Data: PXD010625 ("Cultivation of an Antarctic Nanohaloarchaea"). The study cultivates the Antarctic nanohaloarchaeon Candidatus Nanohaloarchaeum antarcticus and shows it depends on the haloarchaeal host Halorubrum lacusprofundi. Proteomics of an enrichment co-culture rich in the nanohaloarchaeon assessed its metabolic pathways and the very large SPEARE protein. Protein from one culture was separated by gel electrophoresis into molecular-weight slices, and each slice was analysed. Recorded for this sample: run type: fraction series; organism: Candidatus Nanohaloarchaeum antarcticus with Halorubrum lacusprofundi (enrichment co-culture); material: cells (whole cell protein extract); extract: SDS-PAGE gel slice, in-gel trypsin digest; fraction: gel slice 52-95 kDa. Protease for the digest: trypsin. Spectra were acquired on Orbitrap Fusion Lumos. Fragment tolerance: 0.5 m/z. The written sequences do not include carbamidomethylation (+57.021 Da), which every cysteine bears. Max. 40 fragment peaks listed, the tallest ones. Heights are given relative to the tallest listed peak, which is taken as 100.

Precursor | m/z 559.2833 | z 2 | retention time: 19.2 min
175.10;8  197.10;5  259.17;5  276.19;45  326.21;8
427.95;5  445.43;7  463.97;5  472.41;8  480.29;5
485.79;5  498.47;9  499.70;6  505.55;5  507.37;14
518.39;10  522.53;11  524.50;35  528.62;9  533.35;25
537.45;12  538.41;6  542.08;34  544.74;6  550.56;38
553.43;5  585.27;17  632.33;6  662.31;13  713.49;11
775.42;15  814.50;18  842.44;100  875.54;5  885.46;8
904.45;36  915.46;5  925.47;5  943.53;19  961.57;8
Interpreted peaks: 175.10 is y1 | 276.19 is y2 | 533.35 is y4 | 662.31 is y5 | 775.42 is y6 | 904.45 is y7 | 585.27 is b5 | 713.49 is b6 | 842.44 is b7 | 943.53 is b8 | 259.17 is y2-NH3 | 197.10 is b2-NH3 | 326.21 is b3-NH3 | 925.47 is b8-H2O | 814.50 is a7 | 915.46 is a8 | 550.56 is precursor-H2O^2+
Best match: GREIEQETR
Est. probability: 99%
Modified residues: none
Molecular formula: C44H76N16O18
Explained intensity: 63%
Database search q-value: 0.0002
Neutral mass: 1116.552 Da
Order taken from the database: G1-R2